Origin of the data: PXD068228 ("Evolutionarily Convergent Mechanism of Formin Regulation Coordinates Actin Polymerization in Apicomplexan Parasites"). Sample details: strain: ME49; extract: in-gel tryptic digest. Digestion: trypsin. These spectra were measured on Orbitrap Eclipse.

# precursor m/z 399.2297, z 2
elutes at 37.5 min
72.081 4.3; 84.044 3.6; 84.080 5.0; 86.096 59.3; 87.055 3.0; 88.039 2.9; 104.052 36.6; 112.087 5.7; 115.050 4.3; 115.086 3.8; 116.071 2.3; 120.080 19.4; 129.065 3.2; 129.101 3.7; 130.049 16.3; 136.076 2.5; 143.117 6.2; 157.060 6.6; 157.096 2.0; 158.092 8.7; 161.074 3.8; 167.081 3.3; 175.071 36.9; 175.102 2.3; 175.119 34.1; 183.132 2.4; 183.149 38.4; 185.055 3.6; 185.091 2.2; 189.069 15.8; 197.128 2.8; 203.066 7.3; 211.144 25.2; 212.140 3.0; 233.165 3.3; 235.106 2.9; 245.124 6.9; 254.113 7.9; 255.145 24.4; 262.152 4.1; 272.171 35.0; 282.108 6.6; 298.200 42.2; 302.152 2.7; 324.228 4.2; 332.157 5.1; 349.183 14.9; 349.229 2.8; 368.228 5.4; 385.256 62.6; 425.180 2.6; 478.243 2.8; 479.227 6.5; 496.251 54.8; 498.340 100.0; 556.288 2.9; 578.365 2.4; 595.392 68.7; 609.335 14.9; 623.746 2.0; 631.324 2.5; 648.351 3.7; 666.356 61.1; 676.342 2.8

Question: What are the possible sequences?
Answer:
* DSPLLPR	99%

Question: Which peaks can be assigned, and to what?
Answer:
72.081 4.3 unassigned; 84.044 3.6 unassigned; 84.080 5.0 unassigned; 86.096 59.3 Imm-L/I; 87.055 3.0 unassigned; 88.039 2.9 a1+; 104.052 36.6 unassigned; 112.087 5.7 Imm-R-NH3; 115.050 4.3 unassigned; 115.086 3.8 unassigned; 116.071 2.3 unassigned; 120.080 19.4 unassigned; 129.065 3.2 unassigned; 129.101 3.7 unassigned; 130.049 16.3 unassigned; 136.076 2.5 unassigned; 143.117 6.2 unassigned; 157.060 6.6 unassigned; 157.096 2.0 int. SP-CO; 158.092 8.7 y1-NH3+; 161.074 3.8 unassigned; 167.081 3.3 int. SP-H2O; 175.071 36.9 a2+; 175.102 2.3 unassigned; 175.119 34.1 y1+; 183.132 2.4 unassigned; 183.149 38.4 int. PL-CO; 185.055 3.6 b2-H2O+; 185.091 2.2 int. SP; 189.069 15.8 unassigned; 197.128 2.8 unassigned; 203.066 7.3 b2+; 211.144 25.2 int. PL; 212.140 3.0 unassigned; 233.165 3.3 unassigned; 235.106 2.9 unassigned; 245.124 6.9 unassigned; 254.113 7.9 unassigned; 255.145 24.4 y2-NH3+; 262.152 4.1 unassigned; 272.171 35.0 y2+; 282.108 6.6 b3-H2O+; 298.200 42.2 y5++; 302.152 2.7 unassigned; 324.228 4.2 int. PLL; 332.157 5.1 unassigned; 349.183 14.9 unassigned; 349.229 2.8 unassigned; 368.228 5.4 y3-NH3+; 385.256 62.6 y3+; 425.180 2.6 unassigned; 478.243 2.8 unassigned; 479.227 6.5 unassigned; 496.251 54.8 unassigned; 498.340 100.0 y4+; 556.288 2.9 unassigned; 578.365 2.4 y5-NH3+; 595.392 68.7 y5+; 609.335 14.9 unassigned; 623.746 2.0 unassigned; 631.324 2.5 unassigned; 648.351 3.7 unassigned; 666.356 61.1 unassigned; 676.342 2.8 unassigned

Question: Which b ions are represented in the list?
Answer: b2.

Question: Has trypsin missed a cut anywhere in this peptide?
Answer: Missed cleavages: none.